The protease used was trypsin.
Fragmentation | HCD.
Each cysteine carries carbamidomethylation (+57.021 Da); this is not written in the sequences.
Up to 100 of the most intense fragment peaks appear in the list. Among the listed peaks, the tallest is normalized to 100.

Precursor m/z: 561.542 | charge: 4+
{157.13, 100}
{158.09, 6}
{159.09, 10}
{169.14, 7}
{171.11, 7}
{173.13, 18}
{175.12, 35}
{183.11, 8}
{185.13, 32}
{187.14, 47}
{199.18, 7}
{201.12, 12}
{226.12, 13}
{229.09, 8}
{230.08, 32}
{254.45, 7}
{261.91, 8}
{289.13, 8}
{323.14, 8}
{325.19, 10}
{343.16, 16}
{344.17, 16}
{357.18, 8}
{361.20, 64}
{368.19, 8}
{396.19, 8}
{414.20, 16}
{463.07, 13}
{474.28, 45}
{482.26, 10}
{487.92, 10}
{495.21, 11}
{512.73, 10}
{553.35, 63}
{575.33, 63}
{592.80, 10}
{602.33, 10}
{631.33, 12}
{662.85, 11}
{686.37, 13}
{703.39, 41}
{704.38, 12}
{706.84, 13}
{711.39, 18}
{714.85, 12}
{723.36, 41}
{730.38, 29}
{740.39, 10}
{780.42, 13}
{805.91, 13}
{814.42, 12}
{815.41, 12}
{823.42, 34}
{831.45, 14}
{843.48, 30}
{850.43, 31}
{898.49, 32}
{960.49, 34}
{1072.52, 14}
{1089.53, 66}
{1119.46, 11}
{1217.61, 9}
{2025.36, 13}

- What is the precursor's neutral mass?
  Mass (neutral) 2242.139 Da, computed as (m/z − 1.00728) × 4.

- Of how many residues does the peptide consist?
  Its length is 20 residues.

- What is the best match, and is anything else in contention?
  ALGGDLASINNKEEQQTIWR
ID confidence: very strong, 99%
Close rivals: none

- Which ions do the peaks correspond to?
  175.12 -> y1, 361.20 -> y2, 474.28 -> y3, 575.33 -> y4, 703.39 -> y5, 831.45 -> y6, 960.49 -> y7, 1089.53 -> y8, 1217.61 -> y9, 723.36 -> y11(2+), 823.42 -> y13(2+), 185.13 -> b2, 414.20 -> b5, 158.09 -> y1-NH3, 344.17 -> y2-NH3, 686.37 -> y5-NH3, 814.42 -> y6-NH3, 1072.52 -> y8-NH3, 714.85 -> y11-NH3(2+), 850.43 -> y14-NH3(2+), 396.19 -> b5-H2O, 780.42 -> b9-H2O, 157.13 -> a2, 171.11 -> internal LG, 173.13 -> internal SI-CO, 183.11 -> internal SI-H2O, 201.12 -> internal SI, 229.09 -> internal NN, 230.08 -> internal GGD, 343.16 -> internal LGGD, 159.09 -> immonium W

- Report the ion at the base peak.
  m/z 157.13 represents a2, namely the first 2 residues (AL), charge 1+, minus CO.